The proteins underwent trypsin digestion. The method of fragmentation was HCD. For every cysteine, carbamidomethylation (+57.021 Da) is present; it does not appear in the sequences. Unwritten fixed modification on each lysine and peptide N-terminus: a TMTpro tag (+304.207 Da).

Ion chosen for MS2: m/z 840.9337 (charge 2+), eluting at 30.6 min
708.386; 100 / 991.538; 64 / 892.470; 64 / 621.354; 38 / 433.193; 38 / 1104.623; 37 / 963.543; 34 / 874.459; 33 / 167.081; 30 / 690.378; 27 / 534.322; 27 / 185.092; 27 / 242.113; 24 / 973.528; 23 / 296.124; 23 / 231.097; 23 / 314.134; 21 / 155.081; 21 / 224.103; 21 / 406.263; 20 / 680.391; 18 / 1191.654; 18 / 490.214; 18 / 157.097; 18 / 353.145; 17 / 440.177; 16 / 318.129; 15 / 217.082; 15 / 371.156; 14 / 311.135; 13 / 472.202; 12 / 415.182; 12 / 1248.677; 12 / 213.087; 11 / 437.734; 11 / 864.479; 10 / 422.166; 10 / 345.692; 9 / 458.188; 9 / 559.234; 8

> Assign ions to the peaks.
mz,ion
433.193,y4
490.214,y5 +G
406.263,b1 +T
534.322,b2 +Q
621.354,b3 +S
708.386,b4 +S
892.470,b6 +PS
991.538,b7 +V
1104.623,b8 +L
1191.654,b9 +S
1248.677,b10 +G
231.097,y2-H2O
318.129,y3-H2O
415.182,y4-H2O
472.202,y5-H2O
559.234,y6-H2O
690.378,b4-H2O
874.459,b6-H2O
973.528,b7-H2O
680.391,a4
864.479,a6
963.543,a7
155.081,GP internal
157.097,SP-CO internal
167.081,SP-H2O internal
185.092,SP internal
217.082,SE internal
224.103,SGP-H2O internal
242.113,SGP internal
296.124,PSE-H2O internal
314.134,PSE internal
371.156,GPSE internal

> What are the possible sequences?
TQSSPSVLSGPSET (0.99)

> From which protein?
Isoform 2 of Glycerol-3-phosphate acyltransferase 2, mitochondrial (GPAT2, Q6NUI2-3), residues 658 to 671.

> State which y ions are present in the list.
y4 and y5.